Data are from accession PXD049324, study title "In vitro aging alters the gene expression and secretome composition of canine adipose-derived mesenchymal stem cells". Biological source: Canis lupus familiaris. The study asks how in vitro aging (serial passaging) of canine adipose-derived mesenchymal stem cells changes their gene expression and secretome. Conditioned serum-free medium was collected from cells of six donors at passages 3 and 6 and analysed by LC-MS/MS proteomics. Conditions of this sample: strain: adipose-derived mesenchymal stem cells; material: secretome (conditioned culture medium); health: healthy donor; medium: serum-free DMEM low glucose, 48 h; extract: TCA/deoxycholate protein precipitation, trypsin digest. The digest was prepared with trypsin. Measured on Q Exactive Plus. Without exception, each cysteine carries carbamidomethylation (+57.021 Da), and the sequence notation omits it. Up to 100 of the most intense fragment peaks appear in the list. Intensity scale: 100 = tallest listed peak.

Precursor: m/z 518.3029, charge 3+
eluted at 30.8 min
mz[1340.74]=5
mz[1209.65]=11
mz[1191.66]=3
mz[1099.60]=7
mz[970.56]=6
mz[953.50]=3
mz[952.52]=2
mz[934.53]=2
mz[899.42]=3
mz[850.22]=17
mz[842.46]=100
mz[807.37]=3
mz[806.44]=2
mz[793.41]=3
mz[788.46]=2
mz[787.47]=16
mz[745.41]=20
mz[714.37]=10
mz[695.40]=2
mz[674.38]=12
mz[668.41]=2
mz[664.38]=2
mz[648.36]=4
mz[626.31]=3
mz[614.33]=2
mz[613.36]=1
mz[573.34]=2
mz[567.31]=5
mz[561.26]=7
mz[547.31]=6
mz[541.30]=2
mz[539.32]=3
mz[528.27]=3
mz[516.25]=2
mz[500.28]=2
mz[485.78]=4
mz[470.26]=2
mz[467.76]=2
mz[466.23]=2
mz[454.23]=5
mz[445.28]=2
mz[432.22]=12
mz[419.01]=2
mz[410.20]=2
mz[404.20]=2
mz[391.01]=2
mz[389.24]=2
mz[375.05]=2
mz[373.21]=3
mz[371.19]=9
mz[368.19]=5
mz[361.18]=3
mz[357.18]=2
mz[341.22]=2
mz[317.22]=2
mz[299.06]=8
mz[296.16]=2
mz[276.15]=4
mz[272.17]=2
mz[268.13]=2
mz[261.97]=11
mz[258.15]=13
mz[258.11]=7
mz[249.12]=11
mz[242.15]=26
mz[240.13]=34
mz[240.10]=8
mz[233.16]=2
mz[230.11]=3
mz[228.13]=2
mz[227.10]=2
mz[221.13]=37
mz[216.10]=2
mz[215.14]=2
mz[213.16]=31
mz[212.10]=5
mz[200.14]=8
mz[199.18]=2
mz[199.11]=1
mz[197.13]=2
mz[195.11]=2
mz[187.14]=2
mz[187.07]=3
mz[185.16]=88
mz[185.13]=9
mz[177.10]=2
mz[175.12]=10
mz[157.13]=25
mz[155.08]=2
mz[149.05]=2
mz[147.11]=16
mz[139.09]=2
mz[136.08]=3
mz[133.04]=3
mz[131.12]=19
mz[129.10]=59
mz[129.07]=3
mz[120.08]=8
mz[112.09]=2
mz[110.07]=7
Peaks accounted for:
y1	147.11
y2	276.15
y3	389.24
y5	547.31
y6	648.36
y7	745.41
y7 2+	373.21
y8	842.46
y9	970.56
y9 2+	485.78
y10	1099.60
y12	1340.74
b2	213.16
y1-H2O	129.10
y2-H2O	258.15
y10-H2O 2+	541.30
y11-H2O	1209.65
a2	185.16
int. PPT	296.16
int. VLQ	341.22
int. PTGT	357.18
int. LQE	371.19
int. PPTGT	454.23
int. VLQE	470.26
int. PPTGTL	567.31
Peptide: LVLQEKPPTGTLEK - 99%
Modifications: none
Calculated monoisotopic mass: 1551.8872 Da
Mass error: -0.2 ppm
Share of listed intensity explained: 49%
Cleavages seen: 10 of 13
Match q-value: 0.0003